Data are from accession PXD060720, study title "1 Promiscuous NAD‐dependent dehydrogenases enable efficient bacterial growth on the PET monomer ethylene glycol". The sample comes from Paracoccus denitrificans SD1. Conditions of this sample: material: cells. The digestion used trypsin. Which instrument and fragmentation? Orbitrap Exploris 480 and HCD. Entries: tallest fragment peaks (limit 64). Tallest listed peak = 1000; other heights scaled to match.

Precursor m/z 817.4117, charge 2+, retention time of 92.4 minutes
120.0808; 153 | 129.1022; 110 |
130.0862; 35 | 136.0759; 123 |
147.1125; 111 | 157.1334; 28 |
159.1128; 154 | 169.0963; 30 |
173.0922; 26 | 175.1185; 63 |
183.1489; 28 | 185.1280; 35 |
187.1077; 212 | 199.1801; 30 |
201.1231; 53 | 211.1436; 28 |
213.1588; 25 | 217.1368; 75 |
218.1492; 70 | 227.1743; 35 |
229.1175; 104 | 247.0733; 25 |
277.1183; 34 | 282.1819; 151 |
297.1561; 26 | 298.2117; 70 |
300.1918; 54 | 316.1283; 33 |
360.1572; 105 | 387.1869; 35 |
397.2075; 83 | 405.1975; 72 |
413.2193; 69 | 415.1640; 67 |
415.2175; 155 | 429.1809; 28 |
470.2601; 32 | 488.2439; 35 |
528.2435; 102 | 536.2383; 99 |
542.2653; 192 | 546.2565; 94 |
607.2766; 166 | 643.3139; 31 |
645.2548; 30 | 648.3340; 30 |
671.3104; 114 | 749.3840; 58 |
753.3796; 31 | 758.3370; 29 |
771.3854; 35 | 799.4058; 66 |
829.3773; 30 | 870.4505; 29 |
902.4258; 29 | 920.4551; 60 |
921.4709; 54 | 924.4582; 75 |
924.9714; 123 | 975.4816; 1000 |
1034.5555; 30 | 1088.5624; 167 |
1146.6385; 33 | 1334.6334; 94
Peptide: SVIDMLPETMGELAK, probability 0.99
Chemical formula: C70H120N16O24S2
Theoretical neutral mass: 1632.8103 Da
Precursor mass error: -0.9 ppm
Matched intensity: 59%
Bond coverage: 9 of 14
Protein's organism: Paracoccus denitrificans
Neutral mass: 1632.809 Da
Order not shown by the fragments: S1-V2, P7-E8, M10-L13
Marked peaks:
120.0808; 153 = none | 129.1022; 110 = y1-H2O |
130.0862; 35 = y1-NH3 | 136.0759; 123 = none |
147.1125; 111 = y1 | 157.1334; 28 = int(LA-CO) |
159.1128; 154 = a2 | 169.0963; 30 = b2-H2O |
173.0922; 26 = none | 175.1185; 63 = none |
183.1489; 28 = int(LP-CO) | 185.1280; 35 = int(LA) |
187.1077; 212 = b2 | 199.1801; 30 = none |
201.1231; 53 = y2-NH3 | 211.1436; 28 = int(LP) |
213.1588; 25 = int(VI) | 217.1368; 75 = none |
218.1492; 70 = y2 | 227.1743; 35 = none |
229.1175; 104 = int(ID) | 247.0733; 25 = int(DM) |
277.1183; 34 = none | 282.1819; 151 = b3-H2O |
297.1561; 26 = none | 298.2117; 70 = none |
300.1918; 54 = b3 | 316.1283; 33 = none |
360.1572; 105 = int(IDM) | 387.1869; 35 = none |
397.2075; 83 = b4-H2O | 405.1975; 72 = none |
413.2193; 69 = none | 415.1640; 67 = none |
415.2175; 155 = b4 | 429.1809; 28 = none |
470.2601; 32 = none | 488.2439; 35 = y9++ |
528.2435; 102 = b5-H2O | 536.2383; 99 = none |
542.2653; 192 = none | 546.2565; 94 = b5 |
607.2766; 166 = none | 643.3139; 31 = none |
645.2548; 30 = int(PETMGE) | 648.3340; 30 = y6 |
671.3104; 114 = none | 749.3840; 58 = y7 |
753.3796; 31 = none | 758.3370; 29 = none |
771.3854; 35 = none | 799.4058; 66 = none |
829.3773; 30 = none | 870.4505; 29 = none |
902.4258; 29 = none | 920.4551; 60 = none |
921.4709; 54 = none | 924.4582; 75 = none |
924.9714; 123 = none | 975.4816; 1000 = y9 |
1034.5555; 30 = none | 1088.5624; 167 = y10 |
1146.6385; 33 = none | 1334.6334; 94 = y12